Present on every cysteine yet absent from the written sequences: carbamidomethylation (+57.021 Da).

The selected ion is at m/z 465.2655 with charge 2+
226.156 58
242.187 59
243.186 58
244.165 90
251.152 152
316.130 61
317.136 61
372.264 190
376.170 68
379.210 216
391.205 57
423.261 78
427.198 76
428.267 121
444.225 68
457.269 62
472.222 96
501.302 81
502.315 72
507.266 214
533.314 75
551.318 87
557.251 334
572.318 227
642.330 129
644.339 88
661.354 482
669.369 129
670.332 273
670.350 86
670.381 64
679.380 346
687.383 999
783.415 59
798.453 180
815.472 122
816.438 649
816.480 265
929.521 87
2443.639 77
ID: LHQQYLK
Estimated confidence: almost certain
Formula: C43H68N12O11; Calculated mass: 928.5131 Da; Share of listed intensity explained: 38%; Bond coverage: 6 of 6; Residues whose order the peaks leave open: none
Fragment assignments:
- 242.19: y2-H2O
- 251.15: b2
- 379.21: b3
- 423.26: y3
- 507.27: b4
- 551.32: y4
- 557.25: internal HQQY
- 670.33: b5
- 679.38: y5
- 783.42: b6
- 816.44: y6
- 929.52: prec

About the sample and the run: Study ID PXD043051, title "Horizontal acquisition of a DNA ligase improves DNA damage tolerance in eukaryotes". The biological material was derived from Adineta vaga. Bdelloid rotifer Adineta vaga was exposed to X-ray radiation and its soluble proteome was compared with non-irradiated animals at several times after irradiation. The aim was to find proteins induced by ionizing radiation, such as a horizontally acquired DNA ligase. Sample conditions: material: whole animal soluble protein extract. Digestion was done with trypsin. Acquisition was done on timsTOF Pro.